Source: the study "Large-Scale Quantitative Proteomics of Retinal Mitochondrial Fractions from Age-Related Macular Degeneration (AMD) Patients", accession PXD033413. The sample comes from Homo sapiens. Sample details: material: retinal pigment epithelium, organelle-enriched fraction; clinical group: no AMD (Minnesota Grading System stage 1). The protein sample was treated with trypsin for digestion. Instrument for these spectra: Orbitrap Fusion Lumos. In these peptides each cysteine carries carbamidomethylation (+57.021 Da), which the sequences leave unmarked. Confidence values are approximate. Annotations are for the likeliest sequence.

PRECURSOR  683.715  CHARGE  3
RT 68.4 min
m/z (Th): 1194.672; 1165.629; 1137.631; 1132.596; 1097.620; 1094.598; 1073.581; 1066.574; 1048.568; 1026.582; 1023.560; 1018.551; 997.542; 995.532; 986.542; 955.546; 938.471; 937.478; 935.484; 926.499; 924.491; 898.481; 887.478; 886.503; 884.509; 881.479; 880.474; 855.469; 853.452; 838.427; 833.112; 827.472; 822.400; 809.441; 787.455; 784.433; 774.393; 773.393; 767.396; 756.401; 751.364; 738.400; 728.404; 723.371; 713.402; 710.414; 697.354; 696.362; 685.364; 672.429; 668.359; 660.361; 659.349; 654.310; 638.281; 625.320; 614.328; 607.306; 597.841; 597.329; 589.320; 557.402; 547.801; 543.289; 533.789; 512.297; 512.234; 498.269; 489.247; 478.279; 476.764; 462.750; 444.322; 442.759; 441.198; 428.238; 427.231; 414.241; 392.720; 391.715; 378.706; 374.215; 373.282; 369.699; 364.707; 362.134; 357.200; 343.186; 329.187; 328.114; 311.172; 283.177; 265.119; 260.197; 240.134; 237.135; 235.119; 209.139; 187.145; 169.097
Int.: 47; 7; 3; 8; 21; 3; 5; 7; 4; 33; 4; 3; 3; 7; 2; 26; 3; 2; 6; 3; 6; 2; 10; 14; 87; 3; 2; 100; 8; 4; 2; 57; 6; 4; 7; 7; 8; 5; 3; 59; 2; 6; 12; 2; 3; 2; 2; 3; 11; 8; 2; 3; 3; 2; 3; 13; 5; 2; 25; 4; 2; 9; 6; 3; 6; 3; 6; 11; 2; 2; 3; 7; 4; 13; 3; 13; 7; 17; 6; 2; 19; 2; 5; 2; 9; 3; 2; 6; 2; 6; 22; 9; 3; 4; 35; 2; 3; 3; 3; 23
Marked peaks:
y2 +LK: 260.197
y3 +L: 373.282
y3++: 187.145
y4 +A: 444.322
y5 +L: 557.402
y6 +D: 672.429
y7 +D: 787.455
y8 +P: 884.509
y8++: 442.759
y9 +A: 955.546
y9++: 478.279
y10 +A: 1026.582
y11 +A: 1097.620
y12 +P: 1194.672
y12++: 597.841
b4: 543.289
b5 +A: 614.328
b6 +A: 685.364
b6++: 343.186
b7 +A: 756.401
b7++: 378.706
b8 +V: 855.469
b8++: 428.238
b9++ +P: 476.764
b10 +A: 1023.560
b11 +A: 1094.598
b11++: 547.801
b12 +A: 1165.629
y17-H2O++: 809.441
b7-H2O++: 369.699
a7: 728.404
a8: 827.472
a12: 1137.631
internal PA: 169.097
internal PAA: 240.134
internal PAAA: 311.172
internal PDD: 328.114
internal PDDL: 441.198
internal PDDLA: 512.234
internal PDDLAL: 625.320
Peptide call: KREEAAAVPAAAPDDLALLK [0.99]
Mods: none | Molecular formula: C90H153N25O29 | Calculated monoisotopic mass: 2048.1266 Da | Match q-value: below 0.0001 | Protein match: Protein LYRIC (MTDH, Q86UE4) | Organism: Homo sapiens | Neutral mass: 2048.123 Da | Order taken from the database: K1-E4, L19-K20